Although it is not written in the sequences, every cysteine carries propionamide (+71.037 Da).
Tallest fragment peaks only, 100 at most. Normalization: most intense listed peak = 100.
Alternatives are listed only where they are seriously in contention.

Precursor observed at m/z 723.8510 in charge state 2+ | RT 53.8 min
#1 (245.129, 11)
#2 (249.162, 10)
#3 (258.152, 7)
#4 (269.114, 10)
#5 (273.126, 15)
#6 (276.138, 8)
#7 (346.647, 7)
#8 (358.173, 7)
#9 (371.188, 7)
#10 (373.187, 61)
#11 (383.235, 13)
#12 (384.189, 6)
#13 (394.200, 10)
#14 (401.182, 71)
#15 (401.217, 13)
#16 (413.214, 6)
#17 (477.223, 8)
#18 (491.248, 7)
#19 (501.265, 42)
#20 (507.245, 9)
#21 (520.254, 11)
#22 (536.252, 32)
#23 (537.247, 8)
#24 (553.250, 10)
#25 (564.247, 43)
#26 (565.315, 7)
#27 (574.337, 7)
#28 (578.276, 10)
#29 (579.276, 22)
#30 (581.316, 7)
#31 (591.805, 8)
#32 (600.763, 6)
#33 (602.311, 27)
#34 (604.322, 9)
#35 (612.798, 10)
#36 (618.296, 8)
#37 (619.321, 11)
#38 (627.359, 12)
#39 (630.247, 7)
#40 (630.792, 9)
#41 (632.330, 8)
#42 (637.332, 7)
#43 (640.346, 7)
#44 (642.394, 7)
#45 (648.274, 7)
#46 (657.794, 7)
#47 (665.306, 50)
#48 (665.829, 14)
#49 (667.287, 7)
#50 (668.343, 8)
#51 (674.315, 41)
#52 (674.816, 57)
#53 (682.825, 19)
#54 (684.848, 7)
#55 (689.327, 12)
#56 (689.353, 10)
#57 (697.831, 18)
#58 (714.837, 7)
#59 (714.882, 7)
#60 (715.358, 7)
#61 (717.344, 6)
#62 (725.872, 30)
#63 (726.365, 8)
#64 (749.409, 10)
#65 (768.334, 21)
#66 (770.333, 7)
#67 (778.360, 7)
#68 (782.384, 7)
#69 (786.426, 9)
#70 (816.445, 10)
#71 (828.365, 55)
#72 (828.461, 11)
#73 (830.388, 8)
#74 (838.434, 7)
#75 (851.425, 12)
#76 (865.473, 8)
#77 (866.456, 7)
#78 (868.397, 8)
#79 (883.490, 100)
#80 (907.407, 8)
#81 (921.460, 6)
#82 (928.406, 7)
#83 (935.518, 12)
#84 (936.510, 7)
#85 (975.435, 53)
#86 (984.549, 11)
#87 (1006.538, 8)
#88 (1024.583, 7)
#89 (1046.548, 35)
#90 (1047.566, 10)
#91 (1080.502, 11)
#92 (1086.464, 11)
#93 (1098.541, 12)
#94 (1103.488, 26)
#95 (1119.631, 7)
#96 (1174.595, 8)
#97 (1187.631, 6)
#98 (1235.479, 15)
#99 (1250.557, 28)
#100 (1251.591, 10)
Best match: VPFQFYSTQCR
How sure: 99%
Calculated monoisotopic mass: 1445.6762 Da | Error: +7.8 ppm | Backbone bonds with an ion: 9 of 10 | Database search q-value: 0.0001 | Protein: Netrin-1 (NTN1, O95631) | Protein positions: 172-182 | Termini: one end was not made by the enzyme | Order not shown by the fragments: C10-R11
Fragment assignments: internal PFQ = 373.187 | y3 = 477.223 | internal PFQF = 520.254 | y4 = 578.276 | b5 = 619.321 | y5-NH3 = 648.274 | y5 = 665.306 | y10^2+ = 674.315 | y10^2+ isotope = 674.816 | p-H2O^2+ = 714.837 | b6 = 782.384 | y6 = 828.365 | y7 = 975.435 | b9-H2O = 1080.502 | y8-NH3 = 1086.464 | b9 = 1098.541 | y8 = 1103.488 | y9 = 1250.557

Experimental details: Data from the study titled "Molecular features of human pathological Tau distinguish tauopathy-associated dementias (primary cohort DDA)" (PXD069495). Species sampled: Homo sapiens. Conditions of this sample: material: cerebral cortex; clinical group: Alzheimer disease; extract: sarkosyl-insoluble fraction. Digestion was done with trypsin. Measurements were performed with timsTOF Pro as the instrument.